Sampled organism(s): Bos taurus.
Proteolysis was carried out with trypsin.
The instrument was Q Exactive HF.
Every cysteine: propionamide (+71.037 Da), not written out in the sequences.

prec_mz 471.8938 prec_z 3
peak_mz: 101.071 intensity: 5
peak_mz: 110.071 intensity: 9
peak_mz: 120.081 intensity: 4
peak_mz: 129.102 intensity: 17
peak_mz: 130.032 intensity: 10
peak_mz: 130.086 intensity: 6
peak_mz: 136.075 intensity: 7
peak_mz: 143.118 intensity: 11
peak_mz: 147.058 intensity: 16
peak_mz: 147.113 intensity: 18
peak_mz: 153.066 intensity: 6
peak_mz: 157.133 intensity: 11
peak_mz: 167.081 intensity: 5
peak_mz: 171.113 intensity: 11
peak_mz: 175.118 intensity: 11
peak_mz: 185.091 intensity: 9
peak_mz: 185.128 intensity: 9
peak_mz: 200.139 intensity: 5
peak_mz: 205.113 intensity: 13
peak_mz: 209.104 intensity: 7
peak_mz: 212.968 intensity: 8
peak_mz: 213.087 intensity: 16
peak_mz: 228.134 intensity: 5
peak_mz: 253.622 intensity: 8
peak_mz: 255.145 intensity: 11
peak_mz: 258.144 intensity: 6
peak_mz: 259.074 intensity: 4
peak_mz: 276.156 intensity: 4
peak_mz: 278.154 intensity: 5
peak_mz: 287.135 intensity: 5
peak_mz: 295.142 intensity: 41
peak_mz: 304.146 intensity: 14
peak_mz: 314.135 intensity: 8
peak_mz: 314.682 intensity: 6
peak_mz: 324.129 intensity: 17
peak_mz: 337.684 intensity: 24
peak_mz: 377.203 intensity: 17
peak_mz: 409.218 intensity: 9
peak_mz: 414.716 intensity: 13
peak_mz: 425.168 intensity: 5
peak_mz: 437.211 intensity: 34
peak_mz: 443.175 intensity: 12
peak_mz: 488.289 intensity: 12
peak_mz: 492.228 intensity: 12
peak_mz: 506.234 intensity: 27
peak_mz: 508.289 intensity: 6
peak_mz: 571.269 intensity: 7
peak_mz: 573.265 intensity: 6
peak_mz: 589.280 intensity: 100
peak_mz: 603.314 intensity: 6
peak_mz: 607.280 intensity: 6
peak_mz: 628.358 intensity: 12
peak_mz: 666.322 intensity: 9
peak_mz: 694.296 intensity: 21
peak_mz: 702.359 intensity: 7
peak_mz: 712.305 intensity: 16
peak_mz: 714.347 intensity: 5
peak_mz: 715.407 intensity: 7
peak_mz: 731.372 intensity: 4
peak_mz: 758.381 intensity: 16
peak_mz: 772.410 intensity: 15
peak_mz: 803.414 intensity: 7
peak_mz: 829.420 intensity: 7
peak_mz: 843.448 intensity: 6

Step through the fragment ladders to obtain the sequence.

The neutral mass of the precursor (m/z 471.8938, 3+) is 1412.660 Da.

The y series is read from the C-terminus and starts from water plus a proton (19.018):
y1 147.113: +128.095 = K
y2 276.156: +129.043 = E
y3 377.203: +101.047 = T
y4 492.228: +115.025 = D
y5 589.280: +97.052 = P
y6 702.359: +113.079 = L/I
y7 803.414: +101.055 = T
Last y ion to MH+: 610.25 = a gap (residues unknown)

b series, N-terminal residue first, counted from a proton (1.007):
b2 209.104: +208.097 = possibly A + H
b3 324.129: +115.025 = D
b4 437.211: +113.082 = L/I
b6 712.305: +275.094 = possibly C(+71.04) + T, or M(+15.99) + Q

Between the cleavages of b 437.211 and y 803.414, by the precursor mass: 174.05 = C(+71.04)

Putting the steps together: <208.097>DLCTLPDTEK. This is not a full sequence. Mass does not tell L from I, so L stands for either.

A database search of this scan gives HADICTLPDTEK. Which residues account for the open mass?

The gap of 208.097 is HA, calculated 208.096.
Peptide mass: 1412.661 Da (calculated).

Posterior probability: 99%
Assigned peaks:
- 110.071: immonium H
- 129.102: y1-H2O+
- 130.086: y1-NH3+
- 147.113: y1+
- 185.091: internal-PD-CO
- 209.104: b2+
- 213.087: internal-PD
- 258.144: y2-H2O+
- 276.156: y2+
- 295.142: y5++
- 314.135: internal-PDT
- 324.129: b3+
- 377.203: y3+
- 409.218: a4+
- 437.211: b4+
- 443.175: internal-PDTE
- 492.228: y4+
- 571.269: y5-H2O+
- 589.280: y5+
- 694.296: b6-H2O+
- 702.359: y6+
- 712.305: b6+
- 803.414: y7+